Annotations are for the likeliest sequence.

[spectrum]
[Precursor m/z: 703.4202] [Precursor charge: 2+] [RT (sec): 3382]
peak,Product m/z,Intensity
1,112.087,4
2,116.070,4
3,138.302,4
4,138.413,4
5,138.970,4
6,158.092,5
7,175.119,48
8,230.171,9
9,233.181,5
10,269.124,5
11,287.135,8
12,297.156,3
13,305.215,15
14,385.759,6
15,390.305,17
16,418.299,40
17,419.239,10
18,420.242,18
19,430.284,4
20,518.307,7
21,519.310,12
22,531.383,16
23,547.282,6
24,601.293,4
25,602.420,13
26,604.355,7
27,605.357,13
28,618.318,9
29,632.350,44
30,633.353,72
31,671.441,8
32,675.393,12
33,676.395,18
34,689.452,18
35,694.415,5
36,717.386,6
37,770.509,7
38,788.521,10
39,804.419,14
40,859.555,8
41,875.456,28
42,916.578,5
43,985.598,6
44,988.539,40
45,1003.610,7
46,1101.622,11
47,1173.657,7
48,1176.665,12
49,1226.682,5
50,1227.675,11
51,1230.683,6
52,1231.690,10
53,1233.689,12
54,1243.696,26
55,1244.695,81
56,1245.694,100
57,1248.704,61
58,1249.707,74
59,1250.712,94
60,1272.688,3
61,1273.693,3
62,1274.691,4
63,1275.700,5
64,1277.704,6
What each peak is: {"y1 +R": 175.119, "y5": 547.282, "y6 +A": 618.318, "y7 +V": 717.386, "y8 +S": 804.419, "y9 +A": 875.456, "y10 +I": 988.539, "b1 +(tmtpro)-L": 418.299, "b2 +I": 531.383, "b3 +A": 602.420, "b4 +S": 689.452, "b5 +V": 788.521, "b6 +A": 859.555, "b7 +G": 916.578, "b8 +S": 1003.610, "y1-NH3": 158.092, "y2-NH3": 287.135, "y6-NH3": 601.293, "b4-H2O": 671.441, "b5-H2O": 770.509, "b8-H2O": 985.598, "a1": 390.305, "p-H2O++": 694.415, "Imm-R-NH3": 112.087, "tag ion": 305.215}
Candidate: (tmtpro)-LIASVAGSVER
Chance of being right: 99%
Modifications: a TMTpro tag on the N-terminus
Molecular formula: C55[13C]7H109N15[15N]2O19
Calculated monoisotopic mass: 1404.8261 Da
Backbone bonds with an ion: 9 of 10
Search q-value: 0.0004
Taxon: Homo sapiens
Precursor neutral mass: 1404.826 Da
Residues the ladder does not order: V9-E10

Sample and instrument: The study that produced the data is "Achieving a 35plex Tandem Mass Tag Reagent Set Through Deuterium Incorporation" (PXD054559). In terms of species, the sample is from Homo sapiens. Experimental condition: material: cells. Protein digestion was performed with trypsin. Fragmentation was carried out by HCD.